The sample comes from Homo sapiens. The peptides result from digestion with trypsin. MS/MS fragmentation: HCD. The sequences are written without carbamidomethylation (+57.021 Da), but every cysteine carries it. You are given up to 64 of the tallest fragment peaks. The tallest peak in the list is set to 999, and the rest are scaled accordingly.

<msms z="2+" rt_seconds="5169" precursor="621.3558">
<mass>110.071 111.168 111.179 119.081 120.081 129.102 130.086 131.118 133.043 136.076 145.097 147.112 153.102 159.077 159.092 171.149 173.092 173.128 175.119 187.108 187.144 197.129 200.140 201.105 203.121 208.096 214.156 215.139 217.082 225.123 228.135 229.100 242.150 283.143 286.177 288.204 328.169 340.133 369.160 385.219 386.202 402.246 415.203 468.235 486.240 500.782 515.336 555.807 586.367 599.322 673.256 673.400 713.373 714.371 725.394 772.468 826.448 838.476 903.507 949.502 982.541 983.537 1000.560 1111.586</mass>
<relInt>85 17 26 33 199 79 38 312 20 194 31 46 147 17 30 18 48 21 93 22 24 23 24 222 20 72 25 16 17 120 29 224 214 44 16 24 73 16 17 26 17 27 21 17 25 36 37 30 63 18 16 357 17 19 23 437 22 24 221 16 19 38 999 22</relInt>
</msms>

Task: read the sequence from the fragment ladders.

Taking the precursor at m/z 621.3558 with its charge of 2+, we get a neutral mass of 1240.697 Da.

The y series is read from the C-terminus and starts from water plus a proton (19.018):
y1 175.119: +156.101 = R
y2 288.204: +113.085 = L/I
y3 402.246: +114.042 = N
y5 586.367: +184.121 = a gap, perhaps A + L/I
y6 673.400: +87.033 = S
y7 772.468: +99.068 = V
y8 903.507: +131.039 = M
y9 1000.560: +97.053 = P
Intact peptide (MH+) less the final y ion: 241.14 = a gap, perhaps L/I + Q

That gives (241.14 Da)PMVS(184.121 Da)NLR; these steps do not settle the rest. I and L are not distinguished.

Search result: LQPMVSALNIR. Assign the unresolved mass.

241.14 Da is LQ, whose residues add up to 241.143.
184.121 Da is AL, whose residues add up to 184.121.
Total: 1240.696 Da calculated, 1240.697 Da from the precursor.

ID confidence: 0.99
Explained peaks: [(175.119, "y1"), (288.204, "y2"), (402.246, "y3"), (586.367, "y5"), (673.400, "y6"), (772.468, "y7"), (903.507, "y8"), (1000.560, "y9"), (500.782, "y9++"), (242.150, "b2"), (385.219, "y3-NH3"), (983.537, "y9-NH3"), (1111.586, "y10-NH3"), (555.807, "y10-H2O++"), (225.123, "b2-NH3"), (214.156, "a2"), (159.077, "internal SA"), (187.108, "internal VS"), (200.140, "internal LN-CO"), (201.105, "internal PM-CO"), (228.135, "internal LN"), (229.100, "internal PM"), (328.169, "internal PMV"), (386.202, "internal SALN"), (415.203, "internal PMVS"), (486.240, "internal PMVSA"), (599.322, "internal PMVSAL")]